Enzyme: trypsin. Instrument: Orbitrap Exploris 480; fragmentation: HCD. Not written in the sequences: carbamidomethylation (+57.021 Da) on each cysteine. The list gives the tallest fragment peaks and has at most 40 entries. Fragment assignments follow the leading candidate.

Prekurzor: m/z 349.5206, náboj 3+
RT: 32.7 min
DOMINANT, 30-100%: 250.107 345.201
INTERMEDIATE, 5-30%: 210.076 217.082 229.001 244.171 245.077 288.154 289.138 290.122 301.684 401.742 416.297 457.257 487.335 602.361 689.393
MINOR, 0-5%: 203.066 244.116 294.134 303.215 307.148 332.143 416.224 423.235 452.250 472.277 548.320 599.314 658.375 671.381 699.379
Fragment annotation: 203.066 int. SD | 217.082 a2 | 244.171 y4 2+ | 245.077 b2 | 301.684 y5 2+ | 303.215 y2 | 345.201 y6 2+ | 401.742 y7 2+ | 416.297 y3 | 457.257 y8-H2O 2+ | 487.335 y4 | 602.361 y5 | 671.381 y6-H2O | 689.393 y6
Candidate peptides:
#1 DELSDALKR (high)
Modified residues: none | Molecular formula: C43H75N13O17 | Mass error: -0.4 ppm | Explained intensity: 47% | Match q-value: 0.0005 | Stretches of unproven order: D1-E2, K8-R9